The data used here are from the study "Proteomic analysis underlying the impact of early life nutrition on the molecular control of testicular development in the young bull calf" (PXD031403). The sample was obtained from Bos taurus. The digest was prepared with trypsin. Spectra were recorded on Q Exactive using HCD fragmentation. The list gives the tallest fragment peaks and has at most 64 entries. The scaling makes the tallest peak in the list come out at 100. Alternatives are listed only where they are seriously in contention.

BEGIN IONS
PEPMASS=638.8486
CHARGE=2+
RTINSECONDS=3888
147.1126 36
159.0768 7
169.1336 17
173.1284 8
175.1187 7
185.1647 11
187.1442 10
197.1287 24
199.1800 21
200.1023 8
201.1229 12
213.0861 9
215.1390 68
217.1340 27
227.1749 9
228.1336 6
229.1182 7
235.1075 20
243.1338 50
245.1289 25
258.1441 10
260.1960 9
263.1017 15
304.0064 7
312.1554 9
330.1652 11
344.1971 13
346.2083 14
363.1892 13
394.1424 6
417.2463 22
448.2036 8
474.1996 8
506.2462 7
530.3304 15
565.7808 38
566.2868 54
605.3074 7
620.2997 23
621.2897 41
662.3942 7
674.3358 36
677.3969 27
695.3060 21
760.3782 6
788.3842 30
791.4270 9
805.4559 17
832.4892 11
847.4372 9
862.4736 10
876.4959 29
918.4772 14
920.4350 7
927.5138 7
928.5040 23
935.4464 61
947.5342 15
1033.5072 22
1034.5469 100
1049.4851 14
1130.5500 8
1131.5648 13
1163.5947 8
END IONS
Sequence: LESAAQFLAAQK (high)
PTMs: none | Formula: C57H93N15O18 | Theoretical neutral mass: 1275.6823 Da | Intensity explained: 27% | Backbone bonds with an ion: 10 of 11 | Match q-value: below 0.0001 | Species: Bos taurus | Observed mass: 1275.683 Da
Fragment ions:
- 147.1126: y1
- 215.1390: a2
- 243.1338: b2
- 258.1441: y2-NH3
- 312.1554: b3-H2O
- 330.1652: b3
- 346.2083: y3
- 417.2463: y4
- 530.3304: y5
- 677.3969: y6
- 805.4559: y7
- 876.4959: y8
- 947.5342: y9
- 1163.5947: y11
Apparently also in the isolation window: FPVFNPATEEK, charge 2, m/z 639.82; its peaks: b2 245.1289, b3 344.1971, y4 506.2462, b5 605.3074, y6 674.3358, y8 935.4464, y10 1131.5648